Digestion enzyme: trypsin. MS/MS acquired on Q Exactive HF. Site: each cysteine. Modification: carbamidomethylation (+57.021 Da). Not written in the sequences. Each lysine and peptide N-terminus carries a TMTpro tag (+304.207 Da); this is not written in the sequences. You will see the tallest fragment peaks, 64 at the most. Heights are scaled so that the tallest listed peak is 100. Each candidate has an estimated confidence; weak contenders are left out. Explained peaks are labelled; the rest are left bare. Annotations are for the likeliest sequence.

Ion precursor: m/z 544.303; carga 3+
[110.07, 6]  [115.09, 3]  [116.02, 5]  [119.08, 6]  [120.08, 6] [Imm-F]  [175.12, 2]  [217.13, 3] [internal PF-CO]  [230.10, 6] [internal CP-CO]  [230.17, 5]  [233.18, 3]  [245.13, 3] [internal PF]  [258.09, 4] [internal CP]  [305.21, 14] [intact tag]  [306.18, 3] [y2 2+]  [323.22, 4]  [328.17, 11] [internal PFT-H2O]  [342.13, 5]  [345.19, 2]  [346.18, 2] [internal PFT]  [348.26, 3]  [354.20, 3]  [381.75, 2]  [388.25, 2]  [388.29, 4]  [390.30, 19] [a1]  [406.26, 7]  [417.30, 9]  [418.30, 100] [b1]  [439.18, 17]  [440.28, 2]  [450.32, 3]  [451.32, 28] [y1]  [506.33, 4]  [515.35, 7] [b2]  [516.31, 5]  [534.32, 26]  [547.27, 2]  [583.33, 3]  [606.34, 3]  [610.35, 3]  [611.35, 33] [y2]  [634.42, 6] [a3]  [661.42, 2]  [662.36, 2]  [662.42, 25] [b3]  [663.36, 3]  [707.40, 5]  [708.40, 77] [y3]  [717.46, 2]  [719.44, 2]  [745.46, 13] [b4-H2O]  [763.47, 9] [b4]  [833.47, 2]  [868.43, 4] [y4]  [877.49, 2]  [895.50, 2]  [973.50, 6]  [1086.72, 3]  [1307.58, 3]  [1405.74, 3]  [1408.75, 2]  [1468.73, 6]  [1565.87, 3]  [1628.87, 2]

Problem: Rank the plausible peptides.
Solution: {"IPFTCPCK": "99%"}

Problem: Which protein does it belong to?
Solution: HECT domain E3 ubiquitin protein ligase 4 (Hectd4, A0A8I5ZZM0), residues 4431 to 4438; it is shared, with other genes numbering 1.

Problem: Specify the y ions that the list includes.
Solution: y1, y2, y3 and y4.

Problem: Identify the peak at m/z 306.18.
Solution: m/z 306.18 is labelled y2 2+, which refers to the last 2 residues (CK), charge 2+.